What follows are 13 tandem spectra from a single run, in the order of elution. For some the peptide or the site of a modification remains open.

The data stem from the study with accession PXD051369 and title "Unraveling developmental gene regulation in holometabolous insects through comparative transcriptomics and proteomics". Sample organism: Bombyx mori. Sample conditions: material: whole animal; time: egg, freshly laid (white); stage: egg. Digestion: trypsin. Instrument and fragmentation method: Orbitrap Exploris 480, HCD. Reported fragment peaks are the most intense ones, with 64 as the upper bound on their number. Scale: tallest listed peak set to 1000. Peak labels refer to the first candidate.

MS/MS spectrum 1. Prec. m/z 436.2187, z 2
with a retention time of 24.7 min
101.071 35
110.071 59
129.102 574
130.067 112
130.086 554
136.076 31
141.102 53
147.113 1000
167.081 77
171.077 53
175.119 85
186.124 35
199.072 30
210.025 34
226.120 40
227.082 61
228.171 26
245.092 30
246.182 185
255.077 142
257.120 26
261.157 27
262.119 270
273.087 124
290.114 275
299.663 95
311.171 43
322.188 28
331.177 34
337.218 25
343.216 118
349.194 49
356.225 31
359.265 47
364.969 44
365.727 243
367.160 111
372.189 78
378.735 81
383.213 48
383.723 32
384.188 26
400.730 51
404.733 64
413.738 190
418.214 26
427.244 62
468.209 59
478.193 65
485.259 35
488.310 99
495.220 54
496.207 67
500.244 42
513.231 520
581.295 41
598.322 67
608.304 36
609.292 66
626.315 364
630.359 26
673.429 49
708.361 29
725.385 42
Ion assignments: no assignments
Match: no peptide assigned

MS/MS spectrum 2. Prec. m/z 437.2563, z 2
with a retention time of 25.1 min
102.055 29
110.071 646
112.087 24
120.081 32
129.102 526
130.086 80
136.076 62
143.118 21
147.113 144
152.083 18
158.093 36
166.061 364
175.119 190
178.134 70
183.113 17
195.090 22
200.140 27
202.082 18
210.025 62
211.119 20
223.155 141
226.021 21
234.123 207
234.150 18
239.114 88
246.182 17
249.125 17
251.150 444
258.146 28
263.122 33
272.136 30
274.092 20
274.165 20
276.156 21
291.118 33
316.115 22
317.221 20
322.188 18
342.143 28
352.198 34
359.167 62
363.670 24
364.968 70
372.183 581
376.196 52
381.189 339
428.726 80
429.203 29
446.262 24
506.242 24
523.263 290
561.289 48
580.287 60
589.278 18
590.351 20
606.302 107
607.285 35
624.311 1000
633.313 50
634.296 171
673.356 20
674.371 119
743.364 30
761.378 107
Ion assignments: 129.10 = y1-18 | 147.11 = y1 | 674.37 = y6 | 130.09 = y1-17 | 561.29 = y5 | 102.06 = Imm-E | 200.14 = b2 | 446.26 = y4 | 317.22 = y3 | 183.11 = b2-17 | 246.18 = y2
Match: AKIDEAVK
Posterior probability: 0.90
Another precursor seems to contribute: IHTFSNR, charge 2, m/z 437.73; its peaks: 175.12 = y1 | 251.15 = b2 | 352.20 = b3 | 376.20 = y3 | 523.26 = y4 | 624.31 = y5

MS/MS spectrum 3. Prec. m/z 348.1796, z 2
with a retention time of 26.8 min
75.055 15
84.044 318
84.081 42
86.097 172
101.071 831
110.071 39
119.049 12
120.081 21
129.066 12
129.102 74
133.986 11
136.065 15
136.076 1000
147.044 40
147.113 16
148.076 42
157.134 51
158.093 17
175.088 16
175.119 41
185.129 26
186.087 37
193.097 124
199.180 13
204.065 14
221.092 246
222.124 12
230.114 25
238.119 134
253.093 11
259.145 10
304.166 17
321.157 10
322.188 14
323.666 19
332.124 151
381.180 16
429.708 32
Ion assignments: no assignments
Match: unassigned

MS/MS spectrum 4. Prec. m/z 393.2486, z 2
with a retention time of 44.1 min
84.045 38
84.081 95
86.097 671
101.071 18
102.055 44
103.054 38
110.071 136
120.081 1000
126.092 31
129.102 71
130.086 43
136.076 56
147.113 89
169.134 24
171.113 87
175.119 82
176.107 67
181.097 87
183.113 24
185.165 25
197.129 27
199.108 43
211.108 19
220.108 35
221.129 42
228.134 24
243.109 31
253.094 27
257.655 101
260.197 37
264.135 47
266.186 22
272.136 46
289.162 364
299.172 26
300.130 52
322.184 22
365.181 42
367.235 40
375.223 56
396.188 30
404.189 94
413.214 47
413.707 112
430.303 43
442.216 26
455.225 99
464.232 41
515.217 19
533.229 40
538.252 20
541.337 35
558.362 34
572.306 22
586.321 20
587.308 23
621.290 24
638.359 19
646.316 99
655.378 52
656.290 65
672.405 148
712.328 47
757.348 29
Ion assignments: 86.10 = Imm-L/I | 672.41 = y6 | 84.08 = Imm-K-17 | 147.11 = y1 | 129.10 = y1-18 | 300.13 = internal NQG | 655.38 = y6-17 | 413.21 = b4 | 130.09 = y1-17 | 430.30 = y4 | 84.05 = Imm-Q-17 | 260.20 = y2 | 541.34 = y5-17 | 558.36 = y5 | 396.19 = b4-17 | 299.17 = internal QGL | 228.13 = b2 | 211.11 = b2-17 | 101.07 = Imm-Q
Match: INQGLIK
Posterior probability: 0.95

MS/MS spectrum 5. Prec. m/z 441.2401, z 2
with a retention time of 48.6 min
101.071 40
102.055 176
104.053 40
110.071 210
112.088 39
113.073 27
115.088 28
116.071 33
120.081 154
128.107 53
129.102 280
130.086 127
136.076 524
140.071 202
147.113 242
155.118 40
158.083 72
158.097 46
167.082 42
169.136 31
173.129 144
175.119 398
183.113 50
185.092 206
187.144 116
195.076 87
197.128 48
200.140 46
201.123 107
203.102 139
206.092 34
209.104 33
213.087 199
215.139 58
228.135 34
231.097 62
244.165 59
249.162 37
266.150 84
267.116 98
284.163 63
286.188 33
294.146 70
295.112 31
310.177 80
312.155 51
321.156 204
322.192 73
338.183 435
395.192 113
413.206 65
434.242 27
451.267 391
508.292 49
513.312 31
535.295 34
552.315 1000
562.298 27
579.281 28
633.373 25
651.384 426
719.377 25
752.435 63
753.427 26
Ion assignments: 552.32 = y4 | 136.08 = Imm-Y | 338.18 = y2 | 651.38 = y5 | 175.12 = y1 | 451.27 = y3 | 321.16 = y2-17 | 213.09 = b2-18 | 102.06 = a1 | 173.13 = internal TV-28 | 203.10 = a2 | 187.14 = internal TI-28 | 201.12 = internal TV | 413.21 = b4-18 | 752.44 = y6 | 231.10 = b2 | 215.14 = internal TI | 312.16 = b3-18 | 183.11 = internal TV-18 | 197.13 = internal TI-18 | 112.09 = Imm-R-17 | 434.24 = y3-17 | 633.37 = y5-18
Match: ETVTIYR
Posterior probability: 0.95

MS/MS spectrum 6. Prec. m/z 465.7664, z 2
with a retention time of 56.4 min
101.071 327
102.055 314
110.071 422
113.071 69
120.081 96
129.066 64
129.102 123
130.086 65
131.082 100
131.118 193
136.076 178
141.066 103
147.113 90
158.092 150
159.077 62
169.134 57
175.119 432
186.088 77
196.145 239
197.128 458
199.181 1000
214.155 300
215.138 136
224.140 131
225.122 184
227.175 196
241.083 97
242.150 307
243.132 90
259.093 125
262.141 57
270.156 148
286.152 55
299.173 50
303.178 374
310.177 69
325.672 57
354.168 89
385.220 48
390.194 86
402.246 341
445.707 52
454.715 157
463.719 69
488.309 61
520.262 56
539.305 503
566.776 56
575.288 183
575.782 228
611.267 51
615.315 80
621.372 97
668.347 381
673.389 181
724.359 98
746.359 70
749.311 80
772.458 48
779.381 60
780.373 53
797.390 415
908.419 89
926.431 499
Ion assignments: 101.07 = Imm-Q | 673.39 = y6 | 129.10 = y1-18 | 141.07 = b2-18 | 131.08 = a2 | 147.11 = y1 | 130.09 = y1-17 | 159.08 = b2 | 488.31 = y4 | 262.14 = y2 | 772.46 = y7
Match: GTVGQLLDK
Posterior probability: 0.80
Another precursor seems to contribute: LLQLEEEHVQR, charge 3, m/z 465.25; its peaks: 175.12 = y1 | 227.18 = b2 | 303.18 = y2 | 402.25 = y3 | 539.31 = y4 | 668.35 = y5 | 797.39 = y6 | 926.43 = y7

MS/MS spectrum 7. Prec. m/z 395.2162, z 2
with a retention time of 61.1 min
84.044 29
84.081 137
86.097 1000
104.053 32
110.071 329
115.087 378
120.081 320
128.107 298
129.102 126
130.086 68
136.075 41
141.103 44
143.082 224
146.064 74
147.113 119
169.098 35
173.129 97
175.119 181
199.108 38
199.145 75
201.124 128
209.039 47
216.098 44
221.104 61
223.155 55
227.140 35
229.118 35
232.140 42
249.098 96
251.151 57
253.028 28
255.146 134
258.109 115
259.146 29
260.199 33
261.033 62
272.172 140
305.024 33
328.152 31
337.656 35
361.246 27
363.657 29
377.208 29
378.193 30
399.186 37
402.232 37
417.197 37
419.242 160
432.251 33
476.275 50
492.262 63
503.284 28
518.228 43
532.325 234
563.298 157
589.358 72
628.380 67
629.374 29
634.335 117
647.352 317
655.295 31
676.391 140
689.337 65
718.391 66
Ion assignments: 86.10 = Imm-L/I | 115.09 = a2 | 120.08 = Imm-F | 647.35 = y5 | 532.33 = y4 | 143.08 = b2 | 175.12 = y1 | 419.24 = y3 | 272.17 = y2 | 255.15 = y2-17 | 201.12 = internal DL-28 | 258.11 = b3 | 718.39 = y6 | 229.12 = internal DL
Match: AADLFPR
Posterior probability: 0.95

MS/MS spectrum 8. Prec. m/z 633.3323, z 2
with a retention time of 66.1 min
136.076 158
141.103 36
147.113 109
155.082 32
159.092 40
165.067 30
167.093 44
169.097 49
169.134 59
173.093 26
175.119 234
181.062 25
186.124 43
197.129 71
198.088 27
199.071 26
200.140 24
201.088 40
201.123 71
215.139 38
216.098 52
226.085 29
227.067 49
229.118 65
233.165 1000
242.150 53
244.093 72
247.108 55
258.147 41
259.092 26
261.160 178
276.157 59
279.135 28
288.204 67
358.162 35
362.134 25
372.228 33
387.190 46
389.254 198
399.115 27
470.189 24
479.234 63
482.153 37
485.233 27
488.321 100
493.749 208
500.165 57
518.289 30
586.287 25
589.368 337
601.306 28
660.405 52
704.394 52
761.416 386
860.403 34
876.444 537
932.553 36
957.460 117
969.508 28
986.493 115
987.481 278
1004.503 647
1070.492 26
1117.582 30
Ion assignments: no assignments
Match: no peptide assigned
Some peaks fit a peptide that may have been co-isolated: FIQDGDTVTLR, charge 2, m/z 632.83; its peaks: 175.12 = y1 | 261.16 = b2 | 288.20 = y2 | 389.25 = y3 | 488.32 = y4 | 589.37 = y5 | 704.39 = y6 | 761.42 = y7 | 876.44 = y8 | 1004.50 = y9 | 1117.58 = y10

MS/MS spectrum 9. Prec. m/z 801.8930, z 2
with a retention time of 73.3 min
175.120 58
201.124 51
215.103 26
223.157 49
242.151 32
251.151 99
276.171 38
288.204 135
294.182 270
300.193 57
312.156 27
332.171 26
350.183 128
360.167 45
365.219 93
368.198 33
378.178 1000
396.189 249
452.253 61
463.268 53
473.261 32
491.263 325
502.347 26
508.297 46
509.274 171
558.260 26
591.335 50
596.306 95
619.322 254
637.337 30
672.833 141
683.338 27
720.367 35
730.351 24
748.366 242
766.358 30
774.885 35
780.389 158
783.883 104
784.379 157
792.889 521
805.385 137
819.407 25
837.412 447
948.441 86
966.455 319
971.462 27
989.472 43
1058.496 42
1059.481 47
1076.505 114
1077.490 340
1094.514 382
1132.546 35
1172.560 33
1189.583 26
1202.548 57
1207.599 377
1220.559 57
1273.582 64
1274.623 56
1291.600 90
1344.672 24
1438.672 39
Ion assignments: no assignments
Match: unidentified

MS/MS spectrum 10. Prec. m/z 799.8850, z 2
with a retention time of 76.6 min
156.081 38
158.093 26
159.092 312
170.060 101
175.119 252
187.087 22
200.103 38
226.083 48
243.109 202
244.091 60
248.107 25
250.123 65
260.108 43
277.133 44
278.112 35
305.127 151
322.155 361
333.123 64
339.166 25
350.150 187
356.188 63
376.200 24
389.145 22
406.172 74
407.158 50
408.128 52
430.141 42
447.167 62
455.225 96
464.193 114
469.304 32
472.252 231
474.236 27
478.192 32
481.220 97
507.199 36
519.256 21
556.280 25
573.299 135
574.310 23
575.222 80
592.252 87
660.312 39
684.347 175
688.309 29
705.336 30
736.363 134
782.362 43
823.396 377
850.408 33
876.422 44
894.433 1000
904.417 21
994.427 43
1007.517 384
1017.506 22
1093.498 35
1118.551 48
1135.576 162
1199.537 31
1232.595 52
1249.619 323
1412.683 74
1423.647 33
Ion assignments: no assignments
Match: none found

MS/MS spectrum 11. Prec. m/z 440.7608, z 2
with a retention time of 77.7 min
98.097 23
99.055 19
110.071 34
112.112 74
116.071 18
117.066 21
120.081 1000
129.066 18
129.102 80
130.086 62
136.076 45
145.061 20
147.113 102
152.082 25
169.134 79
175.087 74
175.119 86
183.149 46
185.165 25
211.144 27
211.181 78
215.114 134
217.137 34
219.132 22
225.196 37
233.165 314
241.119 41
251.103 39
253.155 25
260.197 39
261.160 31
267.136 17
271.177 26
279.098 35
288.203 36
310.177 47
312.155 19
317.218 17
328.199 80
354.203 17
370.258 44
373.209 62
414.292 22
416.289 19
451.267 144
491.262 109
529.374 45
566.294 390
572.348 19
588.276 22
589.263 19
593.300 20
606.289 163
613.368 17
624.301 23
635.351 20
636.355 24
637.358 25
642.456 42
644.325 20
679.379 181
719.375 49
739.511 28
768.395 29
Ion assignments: no assignments
Match: unidentified

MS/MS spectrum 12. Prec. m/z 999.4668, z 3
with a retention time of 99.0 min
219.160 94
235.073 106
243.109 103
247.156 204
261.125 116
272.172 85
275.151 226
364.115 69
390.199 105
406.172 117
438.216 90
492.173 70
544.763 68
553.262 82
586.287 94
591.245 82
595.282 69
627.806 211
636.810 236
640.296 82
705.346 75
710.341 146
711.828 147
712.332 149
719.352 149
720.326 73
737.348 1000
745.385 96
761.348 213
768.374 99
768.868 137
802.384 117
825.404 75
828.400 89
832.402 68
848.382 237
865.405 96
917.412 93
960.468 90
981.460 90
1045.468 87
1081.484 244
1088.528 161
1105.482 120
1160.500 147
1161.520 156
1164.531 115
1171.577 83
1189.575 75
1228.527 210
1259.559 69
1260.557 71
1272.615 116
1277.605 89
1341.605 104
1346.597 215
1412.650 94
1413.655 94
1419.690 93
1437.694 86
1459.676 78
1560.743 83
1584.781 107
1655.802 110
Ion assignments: no assignments
Match: unidentified

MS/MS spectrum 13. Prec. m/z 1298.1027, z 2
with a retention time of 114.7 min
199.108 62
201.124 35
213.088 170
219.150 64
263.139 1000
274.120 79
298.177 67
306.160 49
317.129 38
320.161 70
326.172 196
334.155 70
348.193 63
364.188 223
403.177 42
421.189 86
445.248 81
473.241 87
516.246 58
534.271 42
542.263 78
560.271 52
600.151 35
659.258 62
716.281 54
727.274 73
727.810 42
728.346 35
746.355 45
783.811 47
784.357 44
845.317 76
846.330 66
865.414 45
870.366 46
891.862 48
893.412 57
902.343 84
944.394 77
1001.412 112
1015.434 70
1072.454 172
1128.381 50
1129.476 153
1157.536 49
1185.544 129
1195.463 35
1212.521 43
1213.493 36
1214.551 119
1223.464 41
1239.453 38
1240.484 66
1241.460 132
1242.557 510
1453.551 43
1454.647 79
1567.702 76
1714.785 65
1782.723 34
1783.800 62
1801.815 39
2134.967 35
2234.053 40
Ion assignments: no assignments
Match: no reliable match